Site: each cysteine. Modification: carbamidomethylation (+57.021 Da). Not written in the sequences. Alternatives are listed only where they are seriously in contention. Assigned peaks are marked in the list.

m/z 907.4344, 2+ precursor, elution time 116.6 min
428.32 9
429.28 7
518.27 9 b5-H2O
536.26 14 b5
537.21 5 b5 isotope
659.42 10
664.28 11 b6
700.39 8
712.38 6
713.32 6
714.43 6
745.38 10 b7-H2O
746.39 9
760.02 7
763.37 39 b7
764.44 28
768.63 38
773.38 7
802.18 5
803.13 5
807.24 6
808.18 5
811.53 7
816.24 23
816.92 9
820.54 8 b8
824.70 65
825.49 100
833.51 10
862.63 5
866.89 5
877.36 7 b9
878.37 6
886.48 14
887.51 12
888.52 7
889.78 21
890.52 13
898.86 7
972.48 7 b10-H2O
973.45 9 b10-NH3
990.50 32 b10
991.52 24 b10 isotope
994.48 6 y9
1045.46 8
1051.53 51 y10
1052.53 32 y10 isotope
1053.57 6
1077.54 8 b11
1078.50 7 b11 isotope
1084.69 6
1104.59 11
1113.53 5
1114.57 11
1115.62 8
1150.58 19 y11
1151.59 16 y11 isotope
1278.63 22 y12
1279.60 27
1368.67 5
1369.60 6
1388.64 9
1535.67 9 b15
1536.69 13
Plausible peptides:
1. GYDTVQVGGISDTNQIF (prob. 0.99)
Chemical formula: C79H120N20O29; Intensity explained: 37%; Backbone bonds with an ion: 8 of 16

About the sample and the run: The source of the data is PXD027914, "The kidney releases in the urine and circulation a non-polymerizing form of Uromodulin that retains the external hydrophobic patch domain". The sample material stems from Homo sapiens. Proteolytic enzyme: chymotrypsin. Precursor fragmentation: CID. Fragment masses are of low resolution, good to about 0.5 m/z.